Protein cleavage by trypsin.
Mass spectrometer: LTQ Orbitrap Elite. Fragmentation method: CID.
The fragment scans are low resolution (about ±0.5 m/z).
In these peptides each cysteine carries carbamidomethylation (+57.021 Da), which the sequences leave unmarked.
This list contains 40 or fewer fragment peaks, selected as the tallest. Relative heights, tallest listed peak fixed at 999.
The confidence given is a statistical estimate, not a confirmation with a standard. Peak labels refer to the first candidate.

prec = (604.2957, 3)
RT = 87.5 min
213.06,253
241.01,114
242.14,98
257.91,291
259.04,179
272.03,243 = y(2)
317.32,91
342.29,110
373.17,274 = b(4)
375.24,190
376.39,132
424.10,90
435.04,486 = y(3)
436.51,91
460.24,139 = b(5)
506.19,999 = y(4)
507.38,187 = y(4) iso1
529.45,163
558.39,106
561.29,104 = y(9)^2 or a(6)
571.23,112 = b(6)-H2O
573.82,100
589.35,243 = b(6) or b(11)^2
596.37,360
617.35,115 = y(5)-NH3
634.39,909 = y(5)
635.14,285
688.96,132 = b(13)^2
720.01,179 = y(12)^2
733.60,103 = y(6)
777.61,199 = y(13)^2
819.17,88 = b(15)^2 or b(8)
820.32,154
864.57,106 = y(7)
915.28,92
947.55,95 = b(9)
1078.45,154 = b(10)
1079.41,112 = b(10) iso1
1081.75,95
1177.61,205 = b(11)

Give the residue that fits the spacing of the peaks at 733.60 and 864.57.
The peaks are 130.97 apart, matching methionine (M) with residue mass 131.04.

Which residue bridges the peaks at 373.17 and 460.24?
The match is serine (S): gap 87.07, residue mass 87.03.

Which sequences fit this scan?
SGLDSETEKMVQAYPR
Assignment confidence: almost certain
Alternatives: none found